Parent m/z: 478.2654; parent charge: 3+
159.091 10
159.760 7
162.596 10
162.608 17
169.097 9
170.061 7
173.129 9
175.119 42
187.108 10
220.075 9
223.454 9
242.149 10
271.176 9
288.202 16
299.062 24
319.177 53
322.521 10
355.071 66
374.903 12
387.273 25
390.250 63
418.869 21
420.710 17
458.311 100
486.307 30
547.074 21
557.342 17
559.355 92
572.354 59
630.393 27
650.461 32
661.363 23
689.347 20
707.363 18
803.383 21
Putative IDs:
  WRQAFNATAVIR (99%)
Mods: none | Formula: C65H101N21O16 | Calculated mass: 1431.7735 Da | Mass error: +0.6 ppm
Matched peaks:
y1 175.119
y2 288.202
y3 387.273
y4 458.311
y5 559.355
y6 630.393
b5 689.347
b6 803.383
y2-NH3 271.176
W immonium 159.091

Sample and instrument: Derived from Carassius carassius. Brain tissue lysed, acetone-precipitated, reduced, alkylated and trypsin-digested; phosphopeptides enriched on TiO2; nano-LC C18 50 cm, 180 min gradient; Q Exactive data-dependent top-10 HCD, label-free quantitation. Sample details: material: brain; extract: phosphopeptides (TiO2 enrichment). Digested with trypsin. Instrument = Q Exactive.